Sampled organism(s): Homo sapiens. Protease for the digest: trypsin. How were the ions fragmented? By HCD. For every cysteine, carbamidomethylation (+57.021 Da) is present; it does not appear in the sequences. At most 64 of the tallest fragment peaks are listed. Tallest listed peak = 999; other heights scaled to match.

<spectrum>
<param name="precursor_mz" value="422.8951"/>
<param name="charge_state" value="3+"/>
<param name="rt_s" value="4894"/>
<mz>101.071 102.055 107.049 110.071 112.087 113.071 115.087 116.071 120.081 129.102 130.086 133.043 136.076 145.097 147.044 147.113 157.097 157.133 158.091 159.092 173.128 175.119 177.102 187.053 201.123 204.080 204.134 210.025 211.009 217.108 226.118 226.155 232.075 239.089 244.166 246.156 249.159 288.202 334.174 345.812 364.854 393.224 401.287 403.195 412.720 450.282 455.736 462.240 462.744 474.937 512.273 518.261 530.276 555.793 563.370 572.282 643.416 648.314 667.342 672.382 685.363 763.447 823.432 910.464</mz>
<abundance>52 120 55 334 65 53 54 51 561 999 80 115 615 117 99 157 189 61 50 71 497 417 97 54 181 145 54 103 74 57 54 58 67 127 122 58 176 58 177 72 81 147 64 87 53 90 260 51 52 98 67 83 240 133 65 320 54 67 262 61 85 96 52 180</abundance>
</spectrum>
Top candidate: [+43.0058]-ISLSGVHHFAR (prob. 0.99)
Molecular formula: C56H87N19O15
Calculated monoisotopic mass: 1265.6629 Da
Error: +0.4 ppm
Matched intensity: 50%
Cleavages seen: 8 of 10
From protein: Calsyntenin-1 (CLSTN1, O94985)
Residues: 655-665
Observed mass: 1265.663 Da
Order not shown by the fragments: G5-V6
Peaks accounted for: 110.071 is imm. H; 112.087 is imm. R-NH3; 120.081 is imm. F; 129.102 is a1; 157.097 is b1; 158.091 is y1-NH3; 173.128 is internal SL-CO; 175.119 is y1; 201.123 is internal SL; 226.118 is b2-H2O; 246.156 is y2; 334.174 is y5 2+; 393.224 is y3; 455.736 is y8 2+; 512.273 is y9 2+; 555.793 is y10 2+; 667.342 is y5; 823.432 is y7; 910.464 is y8